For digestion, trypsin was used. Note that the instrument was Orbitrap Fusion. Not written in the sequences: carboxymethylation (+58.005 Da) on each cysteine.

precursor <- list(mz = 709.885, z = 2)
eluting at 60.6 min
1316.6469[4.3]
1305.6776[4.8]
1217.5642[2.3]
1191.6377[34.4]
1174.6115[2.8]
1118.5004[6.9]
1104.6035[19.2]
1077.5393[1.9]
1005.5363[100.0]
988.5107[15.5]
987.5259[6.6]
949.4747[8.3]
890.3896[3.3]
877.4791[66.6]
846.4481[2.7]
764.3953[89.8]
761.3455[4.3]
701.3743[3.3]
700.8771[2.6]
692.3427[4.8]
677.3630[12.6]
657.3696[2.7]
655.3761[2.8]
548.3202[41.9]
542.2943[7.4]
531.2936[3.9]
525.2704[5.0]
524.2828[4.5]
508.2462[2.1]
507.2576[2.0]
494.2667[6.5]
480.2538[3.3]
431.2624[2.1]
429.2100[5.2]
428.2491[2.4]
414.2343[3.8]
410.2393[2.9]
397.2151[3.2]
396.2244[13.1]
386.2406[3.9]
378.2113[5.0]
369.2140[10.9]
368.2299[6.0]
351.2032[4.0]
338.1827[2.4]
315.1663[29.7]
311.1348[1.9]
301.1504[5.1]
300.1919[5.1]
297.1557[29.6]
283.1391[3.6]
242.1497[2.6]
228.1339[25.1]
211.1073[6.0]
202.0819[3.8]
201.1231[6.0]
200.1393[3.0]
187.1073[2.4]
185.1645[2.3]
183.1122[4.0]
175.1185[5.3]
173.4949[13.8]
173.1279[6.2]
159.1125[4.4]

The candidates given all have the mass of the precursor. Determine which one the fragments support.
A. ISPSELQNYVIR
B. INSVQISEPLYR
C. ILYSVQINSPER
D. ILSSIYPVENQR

Pick B, INSVQISEPLYR.

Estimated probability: 0.99
Explained peaks: 159.11 -> int SV-28 | 173.13 -> int IS-28 | 175.12 -> y1 | 183.11 -> int IS-18 | 187.11 -> int SV | 200.14 -> a2 | 201.12 -> int IS | 202.08 -> int NS | 211.11 -> b2-17 | 228.13 -> b2 | 242.15 -> int QI | 283.14 -> int NSV-18 | 297.16 -> b3-18 | 301.15 -> int NSV | 315.17 -> b3 | 338.18 -> y2 | 386.24 -> a4 | 396.22 -> b4-18 | 414.23 -> b4 | 428.25 -> int SVQI | 429.21 -> int NSVQ | 494.27 -> y8-18^2 | 524.28 -> b5-18 | 525.27 -> b5-17 | 531.29 -> y4-17 | 542.29 -> b5 | 548.32 -> y4 | 655.38 -> b6 | 677.36 -> y5 | 700.88 -> precursor-18^2 | 701.37 -> precursor-17^2 | 764.40 -> y6 | 877.48 -> y7 | 987.53 -> y8-18 | 988.51 -> y8-17 | 1005.54 -> y8 | 1104.60 -> y9 | 1174.61 -> y10-17 | 1191.64 -> y10 | 1305.68 -> y11